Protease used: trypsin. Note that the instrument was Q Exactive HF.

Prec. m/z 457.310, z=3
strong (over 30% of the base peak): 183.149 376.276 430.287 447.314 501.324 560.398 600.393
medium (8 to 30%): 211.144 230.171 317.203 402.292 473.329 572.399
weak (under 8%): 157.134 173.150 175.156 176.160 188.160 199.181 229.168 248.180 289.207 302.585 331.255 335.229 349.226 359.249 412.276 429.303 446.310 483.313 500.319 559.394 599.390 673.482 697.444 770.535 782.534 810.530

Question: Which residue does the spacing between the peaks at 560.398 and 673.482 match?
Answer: A residue mass of 113.084, that of leucine or isoleucine (L/I), matches the observed gap of 113.084.

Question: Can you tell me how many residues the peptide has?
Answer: 9 residues in total.

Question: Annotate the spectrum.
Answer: 376.276 y1, 447.314 y2, 560.398 y3, 673.482 y4, 770.535 y5, 317.203 b1, 430.287 b2, 501.324 b3, 600.393 b4, 697.444 b5, 810.530 b6, 359.249 y1-NH3, 429.303 y2-H2O, 412.276 b2-H2O, 483.313 b3-H2O, 289.207 a1, 402.292 a2, 473.329 a3, 572.399 a4, 782.534 a6, 183.149 int(PI-CO), 211.144 int(PI), 230.171 cleaved tag

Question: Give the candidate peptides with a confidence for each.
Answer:
1) (+229.16)-SLAVPIIAK(+229.16) (confidence 90%)

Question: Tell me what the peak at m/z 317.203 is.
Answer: m/z 317.203: b1, the first residue (S), charge 1+.

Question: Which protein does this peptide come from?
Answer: Titin (Ttn, A2ASS6), residues 25005 to 25013; the same sequence is also encoded elsewhere (other genes: 1).

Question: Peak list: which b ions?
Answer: b1, b2, b3, b4, b5 and b6.